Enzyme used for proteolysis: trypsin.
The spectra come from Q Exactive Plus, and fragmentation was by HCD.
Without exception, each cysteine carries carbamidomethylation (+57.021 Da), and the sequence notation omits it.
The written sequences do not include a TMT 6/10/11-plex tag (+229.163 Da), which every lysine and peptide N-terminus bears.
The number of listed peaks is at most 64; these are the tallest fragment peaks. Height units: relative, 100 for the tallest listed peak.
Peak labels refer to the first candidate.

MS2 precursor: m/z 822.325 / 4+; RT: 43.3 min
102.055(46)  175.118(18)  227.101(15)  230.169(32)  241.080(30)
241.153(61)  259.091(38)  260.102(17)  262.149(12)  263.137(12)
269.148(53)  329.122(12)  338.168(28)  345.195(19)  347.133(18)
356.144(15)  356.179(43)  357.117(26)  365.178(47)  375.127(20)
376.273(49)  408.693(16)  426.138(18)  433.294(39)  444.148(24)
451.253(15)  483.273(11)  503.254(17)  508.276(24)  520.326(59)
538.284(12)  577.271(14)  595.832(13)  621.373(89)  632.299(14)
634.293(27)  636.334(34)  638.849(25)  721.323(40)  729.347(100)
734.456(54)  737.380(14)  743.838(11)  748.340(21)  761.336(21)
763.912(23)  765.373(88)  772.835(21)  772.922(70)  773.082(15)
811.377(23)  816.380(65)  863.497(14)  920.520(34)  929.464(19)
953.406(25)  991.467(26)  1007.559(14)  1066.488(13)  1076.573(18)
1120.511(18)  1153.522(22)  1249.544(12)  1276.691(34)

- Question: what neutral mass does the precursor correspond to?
  By the relation M = (m/z − 1.00728) × 4, M is 3285.271 Da.

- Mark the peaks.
  175.118  y1
503.254  y4
632.299  y5
729.347  y6
365.178  y6(2+)
816.380  y7
408.693  y7(2+)
929.464  y8
508.276  b2
636.334  b3
765.373  b4
991.467  b6
1120.511  b7
1249.544  b8
737.380  a4
356.144  int EPE
102.055  immonium E
230.169  tag ion

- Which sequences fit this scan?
  FMQEPEEES[+79.9663]S[+79.9663]EEEEEELSPEEQAR - secure, 99%